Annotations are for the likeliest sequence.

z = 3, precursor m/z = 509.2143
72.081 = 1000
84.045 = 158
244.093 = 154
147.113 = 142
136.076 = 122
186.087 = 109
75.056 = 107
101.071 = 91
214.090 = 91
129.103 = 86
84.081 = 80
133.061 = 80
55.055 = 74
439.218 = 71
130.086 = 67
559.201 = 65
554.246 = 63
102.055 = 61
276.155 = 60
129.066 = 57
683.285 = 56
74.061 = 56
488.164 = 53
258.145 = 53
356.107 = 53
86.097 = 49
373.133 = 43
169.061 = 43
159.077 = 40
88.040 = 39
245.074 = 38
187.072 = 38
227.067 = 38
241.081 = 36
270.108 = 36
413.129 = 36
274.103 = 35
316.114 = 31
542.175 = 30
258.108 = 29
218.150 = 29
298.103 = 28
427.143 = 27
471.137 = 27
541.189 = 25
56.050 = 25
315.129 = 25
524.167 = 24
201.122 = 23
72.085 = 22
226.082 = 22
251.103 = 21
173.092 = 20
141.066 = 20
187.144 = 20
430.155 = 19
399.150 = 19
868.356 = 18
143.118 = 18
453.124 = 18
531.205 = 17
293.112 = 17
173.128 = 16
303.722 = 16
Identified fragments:
* 147.113 = y1
* 74.061 = y1++
* 276.155 = y2
* 439.218 = y3
* 554.246 = y4
* 683.285 = y5
* 868.356 = y7
* 244.093 = b2
* 373.133 = b3
* 488.164 = b4
* 559.201 = b5
* 129.103 = y1-H2O
* 130.086 = y1-NH3
* 258.145 = y2-H2O
* 226.082 = b2-H2O
* 227.067 = b2-NH3
* 356.107 = b3-NH3
* 471.137 = b4-NH3
* 541.189 = b5-H2O
* 542.175 = b5-NH3
* 88.040 = a1
* 531.205 = a5
* 159.077 = int. DA-CO
* 186.087 = int. GQ
* 187.072 = int. DA
* 258.108 = int. QE
* 293.112 = int. YE
* 298.103 = int. EDA-H2O
* 315.129 = int. GQE
* 316.114 = int. EDA
* 430.155 = int. GQED
* 72.081 = imm V
* 84.045 = imm E-H2O
* 84.081 = imm K-NH3
* 101.071 = imm Q
* 102.055 = imm E
* 136.076 = imm Y
Proposed peptides:
- DQEDAVGQEDYEK, 0.99
Theoretical neutral mass: 1524.6216 Da
Mass error: -0.4 ppm
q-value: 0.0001
Species: Fructobacillus tropaeoli
Precursor neutral mass: 1524.621 Da

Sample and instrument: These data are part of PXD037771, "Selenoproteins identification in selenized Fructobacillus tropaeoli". Organism: Fructobacillus tropaeoli. Recorded for this sample: strain: CRL 2034; material: cell-free extract; medium: MRSf; time: 24 h growth; extract: size-exclusion chromatography selenium peak fraction, trypsin digest. Proteins were subjected to digestion with trypsin. Acquisition details: instrument Q Exactive HF, fragmentation HCD.